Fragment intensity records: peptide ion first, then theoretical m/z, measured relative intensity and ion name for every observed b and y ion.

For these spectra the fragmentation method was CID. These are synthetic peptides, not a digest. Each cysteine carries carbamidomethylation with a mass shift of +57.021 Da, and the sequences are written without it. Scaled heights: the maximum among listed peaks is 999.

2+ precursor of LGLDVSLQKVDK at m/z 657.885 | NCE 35
262.140 154 y2
284.197 50 b3
361.208 114 y3
399.224 303 b4
409.243 23 y7++
458.777 101 y8++
489.303 171 y4
498.292 109 b5
516.290 271 y9++
527.319 24 b10++
572.832 424 y10++
584.832 44 b11++
585.324 68 b6
601.343 580 y11++
617.362 168 y5
698.408 25 b7
730.446 228 y6
817.478 999 y7
826.467 73 b8
916.546 519 y8
954.562 83 b9
1031.573 291 y9
1053.630 273 b10
1144.657 22 y10
1168.657 306 b11
1201.679 17 y11

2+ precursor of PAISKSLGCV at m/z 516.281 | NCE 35
169.097 376 b2
249.158 1 b5++
278.117 72 y2
282.181 210 b3
332.178 3 y6++
335.138 110 y3
349.216 9 b7++
369.213 108 b4
375.694 1 y7++
432.236 20 y8++
448.222 48 y4
457.742 317 b9++
467.755 5 y9++
497.308 84 b5
535.254 70 y5
584.340 36 b6
663.349 187 y6
697.424 198 b7
750.381 843 y7
754.446 86 b8
863.466 999 y8
914.476 46 b9
934.503 252 y9

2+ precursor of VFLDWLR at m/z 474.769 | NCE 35
175.119 28 y1
247.144 395 b2
288.203 28 y2
351.700 20 y5++
360.228 82 b3
425.235 34 y6++
475.255 1 b4
589.309 248 y4
661.334 16 b5
702.393 999 y5
774.419 27 b6
849.462 66 y6

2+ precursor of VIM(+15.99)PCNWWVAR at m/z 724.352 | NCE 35
213.160 12 b2
246.156 24 y2
345.224 27 y3
359.195 3 y5++
360.195 238 b3
416.217 1 y6++
457.248 2 b4
496.232 24 y7++
531.304 58 y4
544.758 45 y8++
617.279 11 b5
618.276 757 y9++
674.818 17 y10++
717.383 25 y5
731.321 2 b6
831.426 18 y6
917.401 24 b7
991.457 15 y7
1088.509 999 y8
1103.480 17 b8
1202.549 23 b9
1235.545 46 y9
1273.586 14 b10

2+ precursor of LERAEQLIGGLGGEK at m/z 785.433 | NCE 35
243.134 15 b2
276.155 23 y2
309.166 3 y7++
333.177 59 y3
390.198 245 y4
399.235 58 b3
420.732 7 b7++
422.250 2 y9++
470.272 20 b4
477.274 16 b8++
486.280 7 y10++
503.282 93 y5
505.785 11 b9++
534.296 19 b10++
560.304 158 y6
586.320 13 y12++
599.315 296 b5
617.325 944 y7
619.349 17 b12++
664.370 476 y13++
712.381 83 b14++
727.373 181 b6
728.891 74 y14++
730.409 303 y8
840.457 298 b7
843.493 161 y9
953.541 999 b8
971.552 189 y10
1010.563 243 b9
1067.584 196 b10
1100.595 64 y11
1171.632 124 y12
1180.668 391 b11
1237.690 151 b12
1294.711 117 b13
1327.733 7 y13
1423.754 280 b14

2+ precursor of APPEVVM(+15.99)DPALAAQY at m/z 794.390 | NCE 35
266.150 3 b3
310.140 221 y2
381.177 250 y3
395.193 60 b4
452.214 190 y4
494.261 271 b5
565.298 158 y5
593.329 201 b6
636.335 19 y6
733.388 181 y7
740.365 295 b7
848.415 199 y8
855.392 288 b8
952.444 27 b9
995.450 137 y9
1023.482 466 b10
1094.519 223 y10
1136.566 938 b11
1193.587 86 y11
1207.603 999 b12
1278.640 748 b13
1322.630 1 y12
1406.698 19 b14

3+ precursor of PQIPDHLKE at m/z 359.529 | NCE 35
148.060 338 y1
195.123 37 y3++
226.119 604 b2
263.653 999 y4++
276.155 127 y2
321.166 55 y5++
339.203 460 b3
344.674 425 b6++
369.693 403 y6++
389.239 317 y3
401.216 152 b7++
426.235 706 y7++
436.255 38 b4
465.264 265 b8++
490.264 155 y8++
526.298 133 y4
551.282 319 b5
641.325 46 y5
688.341 45 b6
738.378 319 y6
801.425 32 b7
851.462 1 y7

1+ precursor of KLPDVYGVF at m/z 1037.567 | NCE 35
322.176 2 y3
339.239 1 b3
454.266 59 b4
485.239 15 y4
553.334 77 b5
584.308 9 y5
699.335 64 y6
716.398 151 b6
773.419 88 b7
796.388 375 y7
872.488 999 b8
909.472 86 y8

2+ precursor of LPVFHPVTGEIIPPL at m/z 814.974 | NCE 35
229.155 12 y2
310.213 1 b3
326.207 548 y3
395.734 1 b7++
439.292 18 y4
457.281 1 b4
539.290 7 b10++
552.376 1 y5
586.837 1 y11++
594.340 13 b5
595.832 23 b11++
652.374 18 b12++
660.372 1 y12++
681.418 2 y6
691.393 4 b6
700.900 66 b13++
738.440 3 y7
749.427 9 b14++
758.432 8 y14++
790.461 9 b7
839.487 2 y8
891.509 5 b8
948.530 2 b9
1035.609 12 y10
1077.573 9 b10
1172.667 3 y11
1190.657 44 b11
1303.741 999 b12
1319.736 2 y12
1400.794 2 b13

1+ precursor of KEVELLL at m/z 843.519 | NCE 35
245.186 2 y2
258.145 30 b2
357.213 31 b3
358.270 17 y3
486.256 53 b4
487.313 7 y4
586.381 12 y5
599.340 294 b5
712.424 999 b6
715.424 12 y6